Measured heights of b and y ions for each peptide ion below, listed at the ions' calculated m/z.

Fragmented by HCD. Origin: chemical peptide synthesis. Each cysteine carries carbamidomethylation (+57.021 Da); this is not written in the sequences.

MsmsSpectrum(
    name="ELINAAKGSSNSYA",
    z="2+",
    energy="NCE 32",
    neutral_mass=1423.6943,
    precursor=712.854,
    x=[243.13, 253.12, 340.15, 356.22, 470.26, 541.30, 586.80, 813.37, 884.41, 955.45, 1069.49, 1085.56, 1172.59, 1182.57],
    relInt=[1000, 600, 70, 110, 80, 190, 80, 200, 230, 160, 450, 80, 190, 200],
    label=["b2", "y2", "y3", "b3", "b4", "b5", "b12(2+)", "y8", "y9", "y10", "y11", "b11", "b12", "y12"]
)

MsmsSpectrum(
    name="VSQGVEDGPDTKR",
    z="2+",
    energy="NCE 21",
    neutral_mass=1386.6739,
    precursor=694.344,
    x=[175.12, 372.19, 404.26, 471.26, 537.26, 600.30, 601.29, 616.34, 644.81, 673.36, 715.33, 788.39, 917.43, 984.43, 1016.50, 1073.52, 1213.57],
    relInt=[100, 110, 260, 220, 80, 140, 720, 60, 410, 1000, 590, 240, 420, 170, 70, 270, 50],
    label=["y1", "b4", "y3", "b5", "y10(2+)", "b6", "y11(2+)", "y5", "y12(2+)", "y6", "b7", "y7", "y8", "b10", "y9", "y10", "b12"]
)

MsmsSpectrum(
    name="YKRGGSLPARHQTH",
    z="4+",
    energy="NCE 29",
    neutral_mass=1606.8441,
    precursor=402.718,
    x=[156.08, 257.12, 261.62, 281.66, 282.82, 325.17, 362.88, 375.19, 381.72, 385.18, 408.56, 423.72, 430.24, 439.57, 448.27, 451.25, 465.76, 480.26, 482.27, 484.93, 523.78, 543.81, 562.31, 580.80, 612.34, 649.34, 676.37, 678.34, 749.38, 762.43, 846.43],
    relInt=[720, 110, 10, 20, 230, 30, 20, 90, 160, 30, 30, 1000, 10, 230, 10, 70, 10, 50, 960, 90, 20, 50, 60, 20, 120, 70, 40, 10, 20, 80, 20],
    label=["y1", "y2", "y4(2+)", "b5(2+)", "y7(3+)", "b6(2+)", "b10(3+)", "y6(2+)", "b7(2+)", "y3", "b11(3+)", "y7(2+)", "b8(2+)", "y12(3+)", "b3", "b12(3+)", "b9(2+)", "y8(2+)", "y13(3+)", "b13(3+)", "y9(2+)", "b10(2+)", "b5", "y11(2+)", "b11(2+)", "b6", "b12(2+)", "y5", "y6", "b7", "y7"]
)

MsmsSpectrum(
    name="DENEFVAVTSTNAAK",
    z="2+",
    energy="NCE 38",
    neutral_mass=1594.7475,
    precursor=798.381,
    x=[147.11, 218.15, 245.08, 289.19, 359.12, 403.23, 488.16, 504.28, 591.31, 635.23, 692.36, 791.43, 805.34, 862.46, 961.53, 1108.60, 1237.64],
    relInt=[190, 250, 1000, 260, 660, 400, 540, 270, 400, 70, 630, 320, 20, 680, 270, 110, 10],
    label=["y1", "y2", "b2", "y3", "b3", "y4", "b4", "y5", "y6", "b5", "y7", "y8", "b7", "y9", "y10", "y11", "y12"]
)

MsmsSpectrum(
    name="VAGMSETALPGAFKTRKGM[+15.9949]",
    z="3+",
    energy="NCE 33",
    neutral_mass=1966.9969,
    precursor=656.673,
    x=[166.05, 171.11, 228.13, 351.17, 359.17, 442.24, 446.21, 477.76, 506.27, 507.27, 554.80, 608.32, 611.34, 646.86, 697.38, 736.41, 761.91, 805.42, 870.94, 883.48, 899.45, 901.98, 934.97, 954.52, 1011.54, 1108.59, 1221.68, 1292.71],
    relInt=[300, 480, 720, 30, 40, 40, 30, 20, 20, 30, 1000, 60, 280, 200, 400, 50, 200, 580, 100, 80, 410, 60, 240, 30, 70, 940, 60, 40],
    label=["y1", "b2", "b3", "y3", "b4", "y7(2+)", "b5", "y8(2+)", "y9(2+)", "y4", "y10(2+)", "y5", "y11(2+)", "y12(2+)", "y13(2+)", "y6", "y14(2+)", "y15(2+)", "y16(2+)", "y7", "y17(2+)", "b18(2+)", "y18(2+)", "y8", "y9", "y10", "y11", "y12"]
)

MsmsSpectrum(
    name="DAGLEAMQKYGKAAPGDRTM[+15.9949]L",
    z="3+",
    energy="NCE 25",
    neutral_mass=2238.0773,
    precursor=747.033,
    x=[187.07, 244.09, 357.18, 403.20, 438.72, 486.22, 536.29, 538.28, 557.26, 566.79, 646.82, 648.32, 682.34, 688.30, 708.33, 712.37, 717.86, 776.40, 805.39, 816.36, 841.92, 876.42, 877.44, 941.96, 944.45, 947.46, 998.50, 1027.01, 1107.51, 1132.58],
    relInt=[160, 590, 240, 280, 40, 150, 60, 60, 140, 60, 70, 80, 260, 80, 40, 110, 430, 150, 1000, 30, 270, 240, 680, 730, 30, 240, 70, 180, 40, 50],
    label=["b2", "b3", "b4", "y7(2+)", "y8(2+)", "b5", "y4", "y10(2+)", "b6", "y11(2+)", "b12(2+)", "y12(2+)", "b13(2+)", "b7", "y6", "y13(2+)", "b14(2+)", "y14(2+)", "y7", "b8", "y15(2+)", "y8", "y16(2+)", "y17(2+)", "b9", "y9", "y18(2+)", "y19(2+)", "b10", "y11"]
)

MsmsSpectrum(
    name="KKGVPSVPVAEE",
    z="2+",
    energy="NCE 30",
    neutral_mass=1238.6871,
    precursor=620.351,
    x=[148.06, 257.20, 277.10, 348.14, 348.72, 413.29, 446.78, 482.30, 510.34, 544.26, 546.82, 597.37, 643.33, 696.44, 793.49, 827.41, 892.56, 963.60, 1092.64],
    relInt=[400, 180, 210, 290, 50, 570, 180, 370, 50, 930, 550, 60, 50, 1000, 40, 270, 570, 630, 180],
    label=["y1", "b2", "y2", "y3", "b7(2+)", "b4", "b9(2+)", "b10(2+)", "b5", "y5", "b11(2+)", "b6", "y6", "b7", "b8", "y8", "b9", "b10", "b11"]
)

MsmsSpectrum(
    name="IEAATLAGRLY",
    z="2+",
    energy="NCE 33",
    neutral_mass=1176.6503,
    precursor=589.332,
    x=[182.08, 243.13, 314.17, 451.27, 486.26, 508.29, 579.32, 692.41, 793.46, 864.49, 883.50, 935.53, 996.58],
    relInt=[290, 290, 310, 60, 40, 430, 900, 580, 800, 520, 60, 1000, 40],
    label=["y1", "b2", "b3", "y3", "b5", "y4", "y5", "y6", "y7", "y8", "b9", "y9", "b10"]
)